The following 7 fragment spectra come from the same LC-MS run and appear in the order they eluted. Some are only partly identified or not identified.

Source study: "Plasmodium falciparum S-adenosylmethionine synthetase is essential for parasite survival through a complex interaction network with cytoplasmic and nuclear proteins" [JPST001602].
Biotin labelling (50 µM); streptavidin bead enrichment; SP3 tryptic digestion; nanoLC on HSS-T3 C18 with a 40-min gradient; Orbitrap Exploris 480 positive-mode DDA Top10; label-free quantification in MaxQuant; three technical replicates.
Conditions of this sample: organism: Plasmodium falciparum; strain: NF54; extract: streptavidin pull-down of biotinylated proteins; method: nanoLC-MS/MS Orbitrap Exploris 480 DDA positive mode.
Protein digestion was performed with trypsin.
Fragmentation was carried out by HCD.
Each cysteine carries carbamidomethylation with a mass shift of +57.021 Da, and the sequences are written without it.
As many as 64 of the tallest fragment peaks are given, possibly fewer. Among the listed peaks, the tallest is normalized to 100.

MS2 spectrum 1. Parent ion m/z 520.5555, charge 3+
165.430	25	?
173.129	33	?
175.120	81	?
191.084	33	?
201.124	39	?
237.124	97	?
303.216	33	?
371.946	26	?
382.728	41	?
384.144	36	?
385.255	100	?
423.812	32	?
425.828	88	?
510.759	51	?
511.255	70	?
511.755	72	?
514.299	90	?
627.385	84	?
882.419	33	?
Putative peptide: no confident match

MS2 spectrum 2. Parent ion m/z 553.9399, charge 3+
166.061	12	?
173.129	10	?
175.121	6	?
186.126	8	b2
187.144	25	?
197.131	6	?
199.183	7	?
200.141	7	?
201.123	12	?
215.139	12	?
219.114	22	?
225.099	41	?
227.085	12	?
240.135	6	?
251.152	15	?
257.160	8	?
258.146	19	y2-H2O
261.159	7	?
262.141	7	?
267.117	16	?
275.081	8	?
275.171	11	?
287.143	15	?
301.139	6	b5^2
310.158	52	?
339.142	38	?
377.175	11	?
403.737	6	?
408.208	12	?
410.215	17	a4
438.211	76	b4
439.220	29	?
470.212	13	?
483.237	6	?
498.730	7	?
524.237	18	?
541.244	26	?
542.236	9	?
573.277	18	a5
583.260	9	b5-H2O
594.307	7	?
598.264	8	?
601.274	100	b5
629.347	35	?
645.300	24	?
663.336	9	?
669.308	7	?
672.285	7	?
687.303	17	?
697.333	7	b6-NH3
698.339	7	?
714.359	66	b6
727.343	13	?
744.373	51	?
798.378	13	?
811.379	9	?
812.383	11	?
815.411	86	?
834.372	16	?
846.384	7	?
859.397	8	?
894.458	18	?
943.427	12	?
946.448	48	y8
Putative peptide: GKDHYLGNNQEKEK
ID confidence: very weak, 30%
Other candidates: something else [moderate, 70%]

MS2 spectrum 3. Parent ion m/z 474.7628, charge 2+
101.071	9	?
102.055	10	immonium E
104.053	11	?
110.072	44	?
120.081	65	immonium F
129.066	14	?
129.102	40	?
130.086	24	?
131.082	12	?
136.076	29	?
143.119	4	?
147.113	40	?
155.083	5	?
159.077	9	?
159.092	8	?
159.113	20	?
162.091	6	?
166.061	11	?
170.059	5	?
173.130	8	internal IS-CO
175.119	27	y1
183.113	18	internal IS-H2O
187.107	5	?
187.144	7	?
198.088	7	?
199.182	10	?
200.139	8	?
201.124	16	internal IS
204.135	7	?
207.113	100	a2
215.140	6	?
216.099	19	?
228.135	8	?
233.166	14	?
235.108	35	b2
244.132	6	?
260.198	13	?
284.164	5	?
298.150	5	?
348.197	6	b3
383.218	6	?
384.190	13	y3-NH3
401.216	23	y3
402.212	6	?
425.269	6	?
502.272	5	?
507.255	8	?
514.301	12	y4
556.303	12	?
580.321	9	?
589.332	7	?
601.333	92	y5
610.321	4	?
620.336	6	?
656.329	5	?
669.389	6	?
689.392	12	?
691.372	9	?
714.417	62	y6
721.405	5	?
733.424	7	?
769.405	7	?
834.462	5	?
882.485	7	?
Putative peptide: SFISLPER
ID confidence: moderate, 80%
Other candidates: something else [very weak, 20%]

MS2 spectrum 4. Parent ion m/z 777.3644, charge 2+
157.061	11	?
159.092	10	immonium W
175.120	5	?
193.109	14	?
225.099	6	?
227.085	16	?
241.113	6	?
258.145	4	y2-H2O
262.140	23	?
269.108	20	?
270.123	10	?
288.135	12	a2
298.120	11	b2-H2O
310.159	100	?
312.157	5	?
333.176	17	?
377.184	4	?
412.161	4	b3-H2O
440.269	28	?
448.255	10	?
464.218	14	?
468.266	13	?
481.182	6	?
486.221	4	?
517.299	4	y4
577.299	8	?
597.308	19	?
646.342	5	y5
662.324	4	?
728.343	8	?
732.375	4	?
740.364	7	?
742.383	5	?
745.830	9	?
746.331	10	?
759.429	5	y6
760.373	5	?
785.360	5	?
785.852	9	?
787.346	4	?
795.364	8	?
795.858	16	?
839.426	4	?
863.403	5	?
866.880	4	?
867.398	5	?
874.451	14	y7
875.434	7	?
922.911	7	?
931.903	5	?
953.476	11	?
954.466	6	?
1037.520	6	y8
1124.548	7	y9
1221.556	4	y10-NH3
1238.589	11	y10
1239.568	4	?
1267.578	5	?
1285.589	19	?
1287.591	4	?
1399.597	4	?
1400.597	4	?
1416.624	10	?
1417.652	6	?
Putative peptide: EWNSYDLEQIEK
ID confidence: very strong, 99%

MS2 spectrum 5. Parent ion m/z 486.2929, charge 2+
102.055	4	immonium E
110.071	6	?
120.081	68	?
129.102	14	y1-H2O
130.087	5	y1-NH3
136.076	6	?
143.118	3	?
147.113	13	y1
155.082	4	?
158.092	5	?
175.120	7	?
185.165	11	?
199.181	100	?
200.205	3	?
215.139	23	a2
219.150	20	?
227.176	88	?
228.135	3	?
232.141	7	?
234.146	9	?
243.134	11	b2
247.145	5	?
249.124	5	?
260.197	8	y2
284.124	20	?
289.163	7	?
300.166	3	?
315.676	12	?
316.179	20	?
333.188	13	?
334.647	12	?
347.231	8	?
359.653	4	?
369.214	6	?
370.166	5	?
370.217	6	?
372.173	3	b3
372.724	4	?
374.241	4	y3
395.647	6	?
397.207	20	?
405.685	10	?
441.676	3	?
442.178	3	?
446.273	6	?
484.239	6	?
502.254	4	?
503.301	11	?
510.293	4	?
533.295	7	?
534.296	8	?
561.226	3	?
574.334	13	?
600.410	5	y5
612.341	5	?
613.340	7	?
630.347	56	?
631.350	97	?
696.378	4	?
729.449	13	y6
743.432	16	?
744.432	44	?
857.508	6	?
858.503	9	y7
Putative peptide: LEELLNLK
ID confidence: strong, 85%
Other candidates: something else [very weak, 15%]

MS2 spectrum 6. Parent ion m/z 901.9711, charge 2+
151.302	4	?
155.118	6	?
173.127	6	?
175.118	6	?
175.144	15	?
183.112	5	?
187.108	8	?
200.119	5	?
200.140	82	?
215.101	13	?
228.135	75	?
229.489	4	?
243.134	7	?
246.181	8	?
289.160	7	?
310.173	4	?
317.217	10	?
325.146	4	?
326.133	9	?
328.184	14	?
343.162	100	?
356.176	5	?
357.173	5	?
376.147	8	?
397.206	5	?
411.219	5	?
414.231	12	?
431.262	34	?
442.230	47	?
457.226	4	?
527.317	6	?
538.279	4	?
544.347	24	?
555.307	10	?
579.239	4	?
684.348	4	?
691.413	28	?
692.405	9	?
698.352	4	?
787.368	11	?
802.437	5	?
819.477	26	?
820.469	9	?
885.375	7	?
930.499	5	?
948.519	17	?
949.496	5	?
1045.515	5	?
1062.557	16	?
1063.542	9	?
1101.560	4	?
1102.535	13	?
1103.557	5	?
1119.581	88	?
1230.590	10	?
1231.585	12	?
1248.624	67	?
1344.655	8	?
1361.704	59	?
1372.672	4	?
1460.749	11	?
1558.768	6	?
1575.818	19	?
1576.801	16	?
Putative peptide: no peptide assigned

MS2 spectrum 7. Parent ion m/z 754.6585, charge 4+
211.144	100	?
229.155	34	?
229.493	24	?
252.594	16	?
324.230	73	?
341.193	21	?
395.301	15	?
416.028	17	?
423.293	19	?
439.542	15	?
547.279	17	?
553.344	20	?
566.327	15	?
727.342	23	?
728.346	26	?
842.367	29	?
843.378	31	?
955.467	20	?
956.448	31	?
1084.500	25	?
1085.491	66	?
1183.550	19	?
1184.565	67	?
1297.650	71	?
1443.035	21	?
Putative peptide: no reliable match